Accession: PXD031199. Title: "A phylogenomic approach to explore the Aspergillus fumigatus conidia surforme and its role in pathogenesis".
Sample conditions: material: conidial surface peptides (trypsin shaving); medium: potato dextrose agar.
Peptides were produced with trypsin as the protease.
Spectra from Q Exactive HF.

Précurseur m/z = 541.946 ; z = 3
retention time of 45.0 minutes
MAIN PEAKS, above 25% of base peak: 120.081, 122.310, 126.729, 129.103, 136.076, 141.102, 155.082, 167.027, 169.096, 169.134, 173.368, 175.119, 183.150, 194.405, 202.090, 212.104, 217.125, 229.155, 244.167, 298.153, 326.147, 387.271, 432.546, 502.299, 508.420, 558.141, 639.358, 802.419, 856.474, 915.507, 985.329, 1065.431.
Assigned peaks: 175.119 [y1]; 136.076 [Y immonium]; 387.271 [y3]; 802.419 [y6]; 639.358 [y5]; 915.507 [y7]; 502.299 [y4]; 212.104 [int. PGG]; 326.147 [int. PGGN]
Candidate: GGAPGGNPTLYHDLVR 0.90
Modified residues: none
Formula: C71H110N22O22
Calculated monoisotopic mass: 1622.8165 Da
Bonds covered: 6 of 15
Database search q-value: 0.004
Order not shown by the fragments: G1-T9, L14-V15